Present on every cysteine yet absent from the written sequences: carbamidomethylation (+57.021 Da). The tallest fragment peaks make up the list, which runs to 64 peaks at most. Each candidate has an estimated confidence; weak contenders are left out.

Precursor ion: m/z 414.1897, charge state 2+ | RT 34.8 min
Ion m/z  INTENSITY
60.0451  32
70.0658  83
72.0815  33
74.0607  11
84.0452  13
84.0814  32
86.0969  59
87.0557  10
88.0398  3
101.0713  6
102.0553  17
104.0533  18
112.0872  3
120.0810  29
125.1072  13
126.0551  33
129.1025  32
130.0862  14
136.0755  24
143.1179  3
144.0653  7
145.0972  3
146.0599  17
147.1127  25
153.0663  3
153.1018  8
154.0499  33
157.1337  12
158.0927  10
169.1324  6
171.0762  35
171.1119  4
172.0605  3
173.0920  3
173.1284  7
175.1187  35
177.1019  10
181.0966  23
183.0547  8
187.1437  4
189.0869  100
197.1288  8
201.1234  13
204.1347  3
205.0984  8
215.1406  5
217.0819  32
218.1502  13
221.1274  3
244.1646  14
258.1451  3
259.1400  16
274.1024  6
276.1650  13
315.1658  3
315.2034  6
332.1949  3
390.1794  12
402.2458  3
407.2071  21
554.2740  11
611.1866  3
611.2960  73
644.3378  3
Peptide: SEGFMTR
Estimated confidence: good
Alternatives: none close
Modifications: none
Formula: C34H54N10O12S
Theoretical neutral mass: 826.3643 Da
Matched intensity: 41%
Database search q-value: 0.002
Interpreted peaks:
* 189.0869 = a2+
* 611.2960 = y5+
* 175.1187 = y1+
* 217.0819 = b2+
* 60.0451 = a1+
* 120.0810 = Imm-F
* 407.2071 = y3+
* 104.0533 = Imm-M
* 102.0553 = Imm-E
* 259.1400 = y2-NH3+
* 84.0452 = Imm-E-H2O
* 276.1650 = y2+
* 390.1794 = y3-NH3+
* 74.0607 = Imm-T
* 554.2740 = y4+
* 158.0927 = y1-NH3+
* 274.1024 = b3+
* 112.0872 = Imm-R-NH3

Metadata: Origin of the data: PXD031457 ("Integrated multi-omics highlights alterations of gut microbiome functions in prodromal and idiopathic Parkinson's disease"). Recorded for this sample: organism: human gut metagenome; material: feces; clinical group: idiopathic REM sleep behaviour disorder. The digesting enzyme was trypsin. The spectra were recorded on Q Exactive HF.